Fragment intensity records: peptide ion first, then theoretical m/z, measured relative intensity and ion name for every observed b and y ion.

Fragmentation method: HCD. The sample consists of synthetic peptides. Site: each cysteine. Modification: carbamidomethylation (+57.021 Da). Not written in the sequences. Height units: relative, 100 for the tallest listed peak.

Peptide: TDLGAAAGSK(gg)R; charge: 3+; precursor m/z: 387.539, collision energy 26
1) 175.119 = 6 y(1)
2) 217.082 = 41 b(2)
3) 252.648 = 11 y(3)^2
4) 281.159 = 12 y(4)^2
5) 316.677 = 15 y(5)^2
6) 330.166 = 4 b(3)
7) 352.196 = 12 y(6)^2
8) 387.187 = 7 b(4)
9) 387.714 = 11 y(7)^2
10) 416.225 = 8 y(8)^2
11) 417.257 = 8 y(2)
12) 458.225 = 10 b(5)
13) 472.767 = 10 y(9)^2
14) 504.289 = 29 y(3)
15) 529.262 = 14 b(6)
16) 530.281 = 6 y(10)^2
17) 561.310 = 100 y(4)
18) 632.347 = 57 y(5)
19) 703.385 = 31 y(6)
20) 774.422 = 9 y(7)
21) 831.443 = 17 y(8)

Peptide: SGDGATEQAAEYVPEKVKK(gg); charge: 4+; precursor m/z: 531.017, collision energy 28
1) 145.061 = 12 b(2)
2) 260.088 = 7 b(3)
3) 261.156 = 10 y(1)
4) 317.109 = 5 b(4)
5) 388.146 = 12 b(5)
6) 389.251 = 8 y(2)
7) 421.758 = 42 y(6)^2
8) 435.578 = 4 y(10)^3
9) 459.258 = 1 y(11)^3
10) 471.293 = 11 y(7)^2
11) 488.319 = 3 y(3)
12) 489.194 = 12 b(6)
13) 501.944 = 1 y(12)^3
14) 552.824 = 26 y(8)^2
15) 578.640 = 3 y(14)^3
16) 616.414 = 4 y(4)
17) 617.346 = 54 y(9)^2
18) 618.237 = 13 b(7)
19) 652.864 = 100 y(10)^2
20) 688.383 = 78 y(11)^2
21) 745.457 = 3 y(5)
22) 746.295 = 20 b(8)
23) 752.412 = 22 y(12)^2
24) 816.933 = 8 y(13)^2
25) 842.509 = 97 y(6)
26) 867.457 = 6 y(14)^2
27) 941.578 = 8 y(7)
28) 1104.641 = 3 y(8)
29) 1233.684 = 1 y(9)

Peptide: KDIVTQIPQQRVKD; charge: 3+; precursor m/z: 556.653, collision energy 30
1) 134.045 = 2 y(1)
2) 244.129 = 8 b(2)
3) 262.140 = 4 y(2)
4) 343.198 = 6 b(6)^2
5) 357.213 = 6 b(3)
6) 435.743 = 61 y(7)^2
7) 456.282 = 13 b(4)
8) 492.285 = 8 y(8)^2
9) 517.309 = 3 y(4)
10) 606.838 = 12 y(10)^2
11) 645.368 = 7 y(5)
12) 654.375 = 4 b(11)^2
13) 656.373 = 13 y(11)^2
14) 685.388 = 51 b(6)
15) 703.909 = 3 b(12)^2
16) 712.915 = 16 y(12)^2
17) 770.428 = 31 y(13)^2
18) 773.426 = 7 y(6)
19) 798.472 = 17 b(7)
20) 870.479 = 100 y(7)
21) 983.563 = 13 y(8)

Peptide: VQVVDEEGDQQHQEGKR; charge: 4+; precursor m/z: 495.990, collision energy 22
1) 175.119 = 1 y(1)
2) 180.621 = 1 y(3)^2
3) 228.134 = 64 b(2)
4) 327.203 = 22 b(3)
5) 337.509 = 2 y(8)^3
6) 360.235 = 1 y(3)
7) 375.851 = 3 y(9)^3
8) 377.701 = 3 y(6)^2
9) 394.859 = 17 y(10)^3
10) 426.271 = 11 b(4)
11) 437.873 = 6 y(11)^3
12) 441.731 = 4 y(7)^2
13) 480.887 = 3 y(12)^3
14) 505.760 = 10 y(8)^2
15) 519.229 = 11 y(13)^3
16) 541.298 = 11 b(5)
17) 552.252 = 35 y(14)^3
18) 563.273 = 15 y(9)^2
19) 585.275 = 81 y(15)^3
20) 591.784 = 100 y(10)^2
21) 627.961 = 8 y(16)^3
22) 656.305 = 25 y(11)^2
23) 670.341 = 15 b(6)
24) 720.827 = 10 y(12)^2
25) 778.340 = 48 y(13)^2
26) 799.383 = 1 b(7)
27) 827.874 = 7 y(14)^2

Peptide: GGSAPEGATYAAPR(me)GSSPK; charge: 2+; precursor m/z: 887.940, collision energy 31
1) 202.082 = 7 b(3)
2) 244.166 = 5 y(2)
3) 273.119 = 4 b(4)
4) 370.172 = 1 b(5)
5) 475.251 = 1 y(5)
6) 556.236 = 1 b(7)
7) 627.273 = 5 b(8)
8) 638.836 = 8 y(13)^2
9) 728.321 = 2 b(9)
10) 742.421 = 17 y(7)
11) 751.884 = 100 y(15)^2
12) 787.402 = 9 y(16)^2
13) 813.458 = 14 y(8)
14) 830.918 = 4 y(17)^2
15) 884.495 = 18 y(9)
16) 1047.558 = 21 y(10)
17) 1148.606 = 27 y(11)
18) 1219.643 = 7 y(12)
19) 1276.664 = 15 y(13)
20) 1405.707 = 6 y(14)
21) 1502.760 = 25 y(15)
22) 1531.714 = 1 b(17)

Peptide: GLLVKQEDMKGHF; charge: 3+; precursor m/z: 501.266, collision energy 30
1) 166.086 = 18 y(1)
2) 171.113 = 41 b(2)
3) 284.197 = 34 b(3)
4) 303.145 = 12 y(2)
5) 310.155 = 42 y(5)^2
6) 360.167 = 20 y(3)
7) 367.668 = 4 y(6)^2
8) 383.265 = 5 b(4)
9) 488.262 = 17 y(4)
10) 496.219 = 5 y(8)^2
11) 560.266 = 100 y(9)^2
12) 609.800 = 58 y(10)^2
13) 619.302 = 19 y(5)
14) 639.419 = 4 b(6)
15) 666.342 = 63 y(11)^2
16) 668.856 = 4 b(12)^2
17) 734.329 = 9 y(6)
18) 863.372 = 15 y(7)
19) 883.488 = 5 b(8)
20) 991.430 = 20 y(8)

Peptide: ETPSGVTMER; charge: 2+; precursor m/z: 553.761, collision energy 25
1) 231.098 = 5 b(2)
2) 435.202 = 2 y(3)
3) 438.716 = 100 y(8)^2
4) 489.240 = 2 y(9)^2
5) 536.250 = 15 y(4)
6) 635.318 = 2 y(5)
7) 692.340 = 7 y(6)
8) 779.372 = 6 y(7)
9) 876.424 = 18 y(8)

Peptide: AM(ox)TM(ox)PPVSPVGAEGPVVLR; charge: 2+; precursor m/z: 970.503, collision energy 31
1) 175.119 = 3 y(1)
2) 219.080 = 6 b(2)
3) 288.203 = 3 y(2)
4) 320.127 = 13 b(3)
5) 387.271 = 2 y(3)
6) 467.163 = 10 b(4)
7) 583.393 = 2 y(5)
8) 640.414 = 8 y(6)
9) 688.898 = 4 y(14)^2
10) 737.425 = 100 y(15)^2
11) 760.337 = 3 b(7)
12) 769.457 = 2 y(7)
13) 810.943 = 3 y(16)^2
14) 840.494 = 2 y(8)
15) 847.369 = 3 b(8)
16) 897.515 = 8 y(9)
17) 1093.636 = 23 y(11)
18) 1180.668 = 21 y(12)
19) 1279.737 = 2 y(13)
20) 1376.790 = 9 y(14)
21) 1473.842 = 35 y(15)

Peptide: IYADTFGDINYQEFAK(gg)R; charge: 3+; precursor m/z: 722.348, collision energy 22
1) 175.119 = 10 y(1)
2) 277.155 = 34 b(2)
3) 348.192 = 7 b(3)
4) 417.257 = 7 y(2)
5) 463.219 = 9 b(4)
6) 488.294 = 8 y(3)
7) 528.267 = 5 y(7)^2
8) 585.289 = 5 y(8)^2
9) 635.362 = 12 y(4)
10) 727.855 = 12 y(11)^2
11) 764.405 = 14 y(5)
12) 801.389 = 14 y(12)^2
13) 851.913 = 16 y(13)^2
14) 883.383 = 7 b(8)
15) 892.464 = 15 y(6)
16) 909.426 = 21 y(14)^2
17) 944.945 = 100 y(15)^2
18) 1026.477 = 31 y(16)^2
19) 1055.527 = 9 y(7)
20) 1169.570 = 9 y(8)
21) 1454.702 = 5 y(11)

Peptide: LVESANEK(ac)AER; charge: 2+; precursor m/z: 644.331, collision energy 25
1) 175.119 = 7 y(1)
2) 213.160 = 63 b(2)
3) 304.162 = 8 y(2)
4) 342.202 = 16 b(3)
5) 375.199 = 15 y(3)
6) 394.698 = 2 y(6)^2
7) 429.234 = 5 b(4)
8) 430.217 = 2 y(7)^2
9) 473.733 = 2 y(8)^2
10) 500.271 = 4 b(5)
11) 538.254 = 36 y(9)^2
12) 545.304 = 15 y(4)
13) 587.789 = 11 y(10)^2
14) 614.314 = 2 b(6)
15) 674.347 = 11 y(5)
16) 743.357 = 2 b(7)
17) 788.390 = 33 y(6)
18) 859.427 = 20 y(7)
19) 913.463 = 2 b(8)
20) 946.459 = 54 y(8)
21) 984.500 = 1 b(9)
22) 1075.501 = 100 y(9)
23) 1113.542 = 1 b(10)
24) 1174.570 = 4 y(10)

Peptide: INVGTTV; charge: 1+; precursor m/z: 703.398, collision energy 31
1) 219.134 = 17 y(2)
2) 228.134 = 100 b(2)
3) 320.182 = 5 y(3)
4) 327.203 = 18 b(3)
5) 377.203 = 3 y(4)
6) 384.224 = 8 b(4)
7) 476.271 = 11 y(5)
8) 485.272 = 5 b(5)
9) 586.320 = 2 b(6)
10) 590.314 = 2 y(6)

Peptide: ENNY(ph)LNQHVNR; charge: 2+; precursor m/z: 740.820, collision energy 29
1) 175.119 = 40 y(1)
2) 244.093 = 20 b(2)
3) 289.162 = 67 y(2)
4) 388.230 = 64 y(3)
5) 525.289 = 84 y(4)
6) 562.256 = 9 y(8)^2
7) 601.165 = 23 b(4)
8) 619.277 = 76 y(9)^2
9) 653.348 = 55 y(5)
10) 676.299 = 47 y(10)^2
11) 767.391 = 100 y(6)
12) 880.475 = 87 y(7)
13) 1093.410 = 10 b(8)
14) 1123.504 = 31 y(8)
15) 1192.478 = 11 b(9)

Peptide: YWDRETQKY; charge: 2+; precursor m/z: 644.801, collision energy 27
1) 182.081 = 8 y(1)
2) 310.176 = 27 y(2)
3) 350.150 = 10 b(2)
4) 554.265 = 29 b(8)^2
5) 563.270 = 36 y(8)^2
6) 750.321 = 10 b(5)
7) 824.426 = 8 y(6)
8) 851.368 = 17 b(6)
9) 939.453 = 18 y(7)
10) 979.427 = 100 b(7)
11) 1107.522 = 7 b(8)
12) 1125.532 = 8 y(8)

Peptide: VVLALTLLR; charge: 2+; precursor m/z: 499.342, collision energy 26
1) 175.119 = 3 y(1)
2) 199.144 = 49 b(2)
3) 288.203 = 2 y(2)
4) 308.213 = 2 y(5)^2
5) 312.228 = 13 b(3)
6) 383.265 = 7 b(4)
7) 400.274 = 6 y(7)^2
8) 401.287 = 4 y(3)
9) 496.349 = 1 b(5)
10) 502.335 = 19 y(4)
11) 615.419 = 31 y(5)
12) 686.456 = 44 y(6)
13) 799.540 = 100 y(7)
14) 898.608 = 5 y(8)